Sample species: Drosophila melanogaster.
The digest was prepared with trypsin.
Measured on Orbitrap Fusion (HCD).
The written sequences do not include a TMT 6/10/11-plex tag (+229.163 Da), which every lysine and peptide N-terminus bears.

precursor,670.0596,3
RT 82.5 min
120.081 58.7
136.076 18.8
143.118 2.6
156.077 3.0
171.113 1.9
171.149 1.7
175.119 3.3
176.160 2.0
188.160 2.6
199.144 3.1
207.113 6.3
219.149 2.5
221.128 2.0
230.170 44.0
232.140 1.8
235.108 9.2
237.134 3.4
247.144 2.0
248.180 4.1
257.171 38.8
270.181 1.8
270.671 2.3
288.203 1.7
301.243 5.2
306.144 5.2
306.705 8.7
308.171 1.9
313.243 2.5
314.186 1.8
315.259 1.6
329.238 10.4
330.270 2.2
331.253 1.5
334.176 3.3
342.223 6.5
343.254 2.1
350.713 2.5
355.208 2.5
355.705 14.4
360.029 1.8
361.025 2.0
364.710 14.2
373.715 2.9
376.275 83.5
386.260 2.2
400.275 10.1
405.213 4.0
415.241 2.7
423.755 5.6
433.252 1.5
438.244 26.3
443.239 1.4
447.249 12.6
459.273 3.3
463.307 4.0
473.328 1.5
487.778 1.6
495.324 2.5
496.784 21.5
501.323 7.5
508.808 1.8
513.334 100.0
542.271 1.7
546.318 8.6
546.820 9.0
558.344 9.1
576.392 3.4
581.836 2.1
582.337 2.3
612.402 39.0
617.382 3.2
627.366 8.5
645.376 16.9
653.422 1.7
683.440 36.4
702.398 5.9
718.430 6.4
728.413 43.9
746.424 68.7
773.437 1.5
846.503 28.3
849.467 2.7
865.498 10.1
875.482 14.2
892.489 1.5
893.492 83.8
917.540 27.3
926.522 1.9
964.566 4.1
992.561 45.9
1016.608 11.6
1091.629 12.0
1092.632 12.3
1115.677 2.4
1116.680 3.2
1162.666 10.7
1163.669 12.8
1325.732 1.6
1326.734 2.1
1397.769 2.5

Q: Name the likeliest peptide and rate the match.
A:
* VATGSTFVVAYAVHK: very strong

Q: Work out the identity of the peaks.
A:
513.334 → y2
893.492 → b7
376.275 → y1
746.424 → b6
120.081 → immonium F
992.561 → b8
230.170 → cleaved tag
728.413 → b6-H2O
612.402 → y3
257.171 → y2++
683.440 → y4
846.503 → y5
917.540 → y6
136.076 → immonium Y
645.376 → b5
875.482 → b7-H2O
1163.669 → b10 13C
1092.632 → b9 13C
1091.629 → b9
1016.608 → y7
1162.666 → b10
329.238 → b1
865.498 → a7
400.275 → b2
235.108 → int(AY)
558.344 → b4
306.705 → y3++
627.366 → b5-H2O
501.323 → b3
342.223 → y4++
718.430 → a6
207.113 → int(AY-CO)
423.755 → y5++
306.144 → int(AYA)
301.243 → a1
964.566 → a8
405.213 → int(VAYA)
237.134 → int(VH)
459.273 → y6++
334.176 → int(VAY)
1116.680 → y8 13C
617.382 → a5
199.144 → int(VV)
415.241 → y5-NH3++
143.118 → int(VA-CO)
219.149 → int(FV-CO)
495.324 → y2-H2O
1115.677 → y8
1326.734 → b11 13C
247.144 → int(FV)
308.171 → int(AVH)
171.113 → int(VA)
508.808 → y7++
270.181 → int(VVA)
171.149 → int(VV-CO)
1325.732 → b11
473.328 → a3